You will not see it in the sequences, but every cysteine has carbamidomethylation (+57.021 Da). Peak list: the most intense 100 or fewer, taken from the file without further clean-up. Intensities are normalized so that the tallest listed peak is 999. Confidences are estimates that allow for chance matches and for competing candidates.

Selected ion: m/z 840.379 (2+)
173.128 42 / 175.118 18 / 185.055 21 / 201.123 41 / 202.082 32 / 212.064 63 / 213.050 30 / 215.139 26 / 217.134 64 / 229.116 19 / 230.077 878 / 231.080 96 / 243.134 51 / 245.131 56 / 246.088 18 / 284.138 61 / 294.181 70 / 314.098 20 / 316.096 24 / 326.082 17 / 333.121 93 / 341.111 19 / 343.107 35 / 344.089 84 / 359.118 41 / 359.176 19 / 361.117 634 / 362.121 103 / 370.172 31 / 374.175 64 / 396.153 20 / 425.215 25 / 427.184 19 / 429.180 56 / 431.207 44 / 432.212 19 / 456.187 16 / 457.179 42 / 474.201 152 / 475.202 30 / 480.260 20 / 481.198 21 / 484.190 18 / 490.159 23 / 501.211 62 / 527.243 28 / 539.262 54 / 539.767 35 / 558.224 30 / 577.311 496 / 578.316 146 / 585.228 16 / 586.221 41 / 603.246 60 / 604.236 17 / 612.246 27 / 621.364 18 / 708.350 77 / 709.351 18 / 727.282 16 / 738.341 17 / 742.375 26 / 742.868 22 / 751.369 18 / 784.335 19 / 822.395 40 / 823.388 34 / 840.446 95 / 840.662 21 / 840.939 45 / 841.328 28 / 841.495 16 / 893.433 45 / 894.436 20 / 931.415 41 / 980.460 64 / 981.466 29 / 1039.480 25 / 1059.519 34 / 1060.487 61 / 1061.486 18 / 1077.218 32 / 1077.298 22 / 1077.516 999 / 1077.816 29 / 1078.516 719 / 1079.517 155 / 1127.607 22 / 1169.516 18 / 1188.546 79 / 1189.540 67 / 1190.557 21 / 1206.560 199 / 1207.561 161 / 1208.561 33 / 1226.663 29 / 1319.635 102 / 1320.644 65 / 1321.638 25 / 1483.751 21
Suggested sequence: DNMLEPSANMPWFK
P(correct): 99%
PTMs: none
Molecular formula: C75H110N18O22S2
Intensity explained: 84%
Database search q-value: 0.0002
Neutral mass: 1678.743 Da
Specificity: one end was not made by the enzyme
Order taken from the database: D1-N2, F13-K14
Labelled peaks: 294.181 [y2 +FK], 480.260 [y3 +W], 577.311 [y4 +P], 708.350 [y5 +M], 822.395 [y6 +N], 893.433 [y7 +A], 980.460 [y8 +S], 1077.516 [y9 +P], 539.262 [y9^2], 1206.560 [y10 +E], 1319.635 [y11 +L], 230.077 [b2 +DN], 361.117 [b3 +M], 474.201 [b4 +L], 603.246 [b5 +E], 1060.487 [y9-NH3], 1188.546 [y10-H2O], 212.064 [b2-H2O], 213.050 [b2-NH3], 343.107 [b3-H2O], 344.089 [b3-NH3], 456.187 [b4-H2O], 585.228 [b5-H2O], 586.221 [b5-NH3], 202.082 [a2], 333.121 [a3], 215.139 [internal LE-CO], 217.134 [internal ML-CO], 243.134 [internal LE], 245.131 [internal ML], 246.088 [internal NM], 284.138 [internal PW], 359.176 [internal NML], 370.172 [internal PSAN], 374.175 [internal MLE], 431.207 [internal PWF], 501.211 [internal PSANM], 231.080 [b2 iso1], 362.121 [b3 iso1], 432.212 [internal PWF iso1], 475.202 [b4 iso1], 539.767 [y9^2 iso1], 578.316 [y4 iso1], 709.351 [y5 iso1], 894.436 [y7 iso1], 981.466 [y8 iso1], 1061.486 [y9-NH3 iso1], 1078.516 [y9 iso1], 1079.517 [y9 iso2], 1189.540 [y10-H2O iso1], 1207.561 [y10 iso1], 1208.561 [y10 iso2], 1320.644 [y11 iso1], 1321.638 [y11 iso2]

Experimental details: Organism: Cricetulus griseus. Conditions of this sample: strain: CHO-K1 (monoclonal antibody producing); material: cells; medium: SFM-II; treatment: 37 °C (no shift). Digestion protease: trypsin. The instrument was Orbitrap Eclipse, and the fragmentation method was HCD.